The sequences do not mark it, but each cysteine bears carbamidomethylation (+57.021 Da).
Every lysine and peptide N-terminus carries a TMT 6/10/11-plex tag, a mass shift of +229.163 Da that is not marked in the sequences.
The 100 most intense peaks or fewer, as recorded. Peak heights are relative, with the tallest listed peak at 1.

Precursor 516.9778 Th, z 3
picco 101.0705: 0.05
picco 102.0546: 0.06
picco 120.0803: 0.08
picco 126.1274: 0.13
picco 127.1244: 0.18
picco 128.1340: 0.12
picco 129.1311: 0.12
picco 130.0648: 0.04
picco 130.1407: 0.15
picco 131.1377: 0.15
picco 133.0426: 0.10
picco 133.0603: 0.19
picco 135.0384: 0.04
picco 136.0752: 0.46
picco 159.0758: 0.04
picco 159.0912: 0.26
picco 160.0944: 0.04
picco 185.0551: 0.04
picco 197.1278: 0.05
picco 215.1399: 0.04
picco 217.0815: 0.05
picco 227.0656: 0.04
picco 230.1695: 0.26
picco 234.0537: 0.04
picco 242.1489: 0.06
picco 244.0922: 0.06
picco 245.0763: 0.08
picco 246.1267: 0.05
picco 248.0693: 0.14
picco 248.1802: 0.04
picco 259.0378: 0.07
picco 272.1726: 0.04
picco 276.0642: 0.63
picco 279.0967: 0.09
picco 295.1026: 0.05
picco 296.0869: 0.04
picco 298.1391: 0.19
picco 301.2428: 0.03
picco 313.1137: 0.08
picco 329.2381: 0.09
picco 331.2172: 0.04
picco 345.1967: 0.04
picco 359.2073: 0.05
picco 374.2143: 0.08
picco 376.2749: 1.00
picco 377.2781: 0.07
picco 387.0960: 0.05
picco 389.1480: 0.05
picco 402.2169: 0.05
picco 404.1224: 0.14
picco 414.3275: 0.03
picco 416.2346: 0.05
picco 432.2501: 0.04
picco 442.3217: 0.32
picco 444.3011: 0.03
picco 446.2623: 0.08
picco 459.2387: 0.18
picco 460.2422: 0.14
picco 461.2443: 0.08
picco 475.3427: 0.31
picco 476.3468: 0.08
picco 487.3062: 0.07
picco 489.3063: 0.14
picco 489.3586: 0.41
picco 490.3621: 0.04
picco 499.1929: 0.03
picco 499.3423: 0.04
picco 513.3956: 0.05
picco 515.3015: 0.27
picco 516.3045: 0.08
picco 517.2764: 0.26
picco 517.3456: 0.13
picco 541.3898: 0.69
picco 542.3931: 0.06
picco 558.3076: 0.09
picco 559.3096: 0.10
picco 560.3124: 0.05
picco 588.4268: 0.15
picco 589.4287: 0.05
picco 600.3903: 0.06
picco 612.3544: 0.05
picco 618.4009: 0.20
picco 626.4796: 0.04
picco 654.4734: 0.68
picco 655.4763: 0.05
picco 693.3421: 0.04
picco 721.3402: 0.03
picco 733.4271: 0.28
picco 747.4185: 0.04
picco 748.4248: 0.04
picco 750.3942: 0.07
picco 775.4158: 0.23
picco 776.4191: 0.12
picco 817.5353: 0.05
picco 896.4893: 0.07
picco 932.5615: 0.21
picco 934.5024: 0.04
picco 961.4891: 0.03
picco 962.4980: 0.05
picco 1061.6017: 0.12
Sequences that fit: {"DGIPYWIVK": "very strong, 99%"}
Monoisotopic mass: 1547.9117 Da; Precursor mass error: -0.1 ppm; Cleavages seen: 8 of 8; Measured neutral mass: 1547.912 Da
What each peak is: y_1 = 376.27 | y_2 = 475.34 | y_3 = 588.43 | b_1 = 345.20 | b_2 = 402.22 | b_3 = 515.30 | b_4 = 612.35 | b_5 = 775.42 | b_6 = 961.49 | a_3 = 487.31 | a_5 = 747.42 | imm(Y) = 136.08 | imm(W) = 159.09 | cleaved tag = 230.17 | reporter = 126.13 | reporter = 127.12 | reporter = 128.13 | reporter = 129.13 | reporter = 130.14 | reporter = 131.14 | imm(W) isotope = 160.09 | y_1 isotope = 377.28 | y_2 isotope = 476.35 | b_3 isotope = 516.30 | y_3 isotope = 589.43 | b_5 isotope = 776.42

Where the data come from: The sample was obtained from Felis catus. Recorded for this sample: material: kidney cortex. Enzyme: trypsin. The experiment used Orbitrap Fusion Lumos as its mass spectrometer.